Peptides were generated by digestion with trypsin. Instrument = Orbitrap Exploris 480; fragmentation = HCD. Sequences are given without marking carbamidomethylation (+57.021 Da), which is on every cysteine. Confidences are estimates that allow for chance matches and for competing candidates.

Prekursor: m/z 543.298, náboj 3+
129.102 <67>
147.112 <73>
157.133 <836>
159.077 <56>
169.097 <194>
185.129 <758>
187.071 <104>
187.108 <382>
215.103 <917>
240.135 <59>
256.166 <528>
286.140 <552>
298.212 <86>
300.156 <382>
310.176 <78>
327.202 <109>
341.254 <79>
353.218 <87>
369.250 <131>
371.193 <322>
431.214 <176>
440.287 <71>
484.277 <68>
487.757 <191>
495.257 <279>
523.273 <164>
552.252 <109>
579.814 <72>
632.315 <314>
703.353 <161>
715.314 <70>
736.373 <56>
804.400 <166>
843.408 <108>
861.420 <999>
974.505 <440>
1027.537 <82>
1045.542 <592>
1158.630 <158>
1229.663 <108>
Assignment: VDALAIAIGTAHGQYK
Probability correct: 99%
Mods: none; Formula: C73H118N20O22; Share of listed intensity explained: 91%; Bond coverage: 13 of 15; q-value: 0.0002; Measured neutral mass: 1626.872 Da; Stretches of unproven order: V1-D2, G13-Q14
Assignments:
129.102 → y1-H2O
147.112 → y1
157.133 → int AL-CO
159.077 → int GT
185.129 → int AL
187.071 → int DA
187.108 → a2
215.103 → b2
256.166 → int ALA
286.140 → b3
298.212 → int LAI
300.156 → int DAL
310.176 → y2
369.250 → int ALAI
371.193 → int DALA
431.214 → y8++
487.757 → y9++
495.257 → y4
523.273 → y10++
579.814 → y11++
632.315 → y5
703.353 → y6
804.400 → y7
843.408 → y8-H2O
861.420 → y8
974.505 → y9
1027.537 → y10-H2O
1045.542 → y10
1158.630 → y11
1229.663 → y12